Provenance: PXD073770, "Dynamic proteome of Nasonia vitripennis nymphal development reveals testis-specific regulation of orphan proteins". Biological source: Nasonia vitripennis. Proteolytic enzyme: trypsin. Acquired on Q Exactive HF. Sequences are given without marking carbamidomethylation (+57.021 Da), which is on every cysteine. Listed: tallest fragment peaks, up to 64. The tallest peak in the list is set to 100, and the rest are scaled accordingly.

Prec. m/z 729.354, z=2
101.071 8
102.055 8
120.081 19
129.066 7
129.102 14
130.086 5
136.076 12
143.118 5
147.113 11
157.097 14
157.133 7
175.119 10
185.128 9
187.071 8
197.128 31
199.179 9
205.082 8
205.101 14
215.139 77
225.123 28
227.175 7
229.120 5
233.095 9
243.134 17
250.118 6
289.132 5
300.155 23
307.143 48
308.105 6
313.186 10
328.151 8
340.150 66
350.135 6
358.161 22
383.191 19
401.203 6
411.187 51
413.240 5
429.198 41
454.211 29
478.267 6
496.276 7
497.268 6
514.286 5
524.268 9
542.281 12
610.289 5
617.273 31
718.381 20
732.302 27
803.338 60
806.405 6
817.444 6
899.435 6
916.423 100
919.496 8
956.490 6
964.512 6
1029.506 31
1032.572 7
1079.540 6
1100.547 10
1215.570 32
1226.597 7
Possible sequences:
- EIDAILADYFCK | very high, 99%
Mods: only the fixed ones; Molecular formula: C66H100N14O21S; Share of listed intensity explained: 78%; Stretches of unproven order: E1-I2
Fragment ions: {"102.055": "a1", "120.081": "Imm-F", "129.102": "y1-H2O", "130.086": "y1-NH3", "136.076": "Imm-Y", "147.113": "y1", "157.133": "int(AI-CO)", "185.128": "int(AI)", "187.071": "int(DA)", "199.179": "int(IL-CO)", "215.139": "a2", "225.123": "b2-H2O", "227.175": "int(IL)", "229.120": "int(ID)", "243.134": "b2", "289.132": "y2-H2O", "300.155": "int(IDA)", "307.143": "y2", "308.105": "int(FC)", "340.150": "b3-H2O", "350.135": "int(ADY)", "358.161": "b3", "401.203": "a4", "411.187": "b4-H2O", "413.240": "int(IDAI)", "429.198": "b4", "454.211": "y3", "514.286": "a5", "524.268": "b5-H2O", "542.281": "b5", "617.273": "y4", "732.302": "y5", "803.338": "y6", "916.423": "y7", "1029.506": "y8", "1100.547": "y9", "1215.570": "y10"}
Likely co-fragmented peptide: TMFDFVPTEMIK (2+, m/z 729.85): b2 233.095, y6 718.381, y7 817.444, y8 964.512, y9 1079.540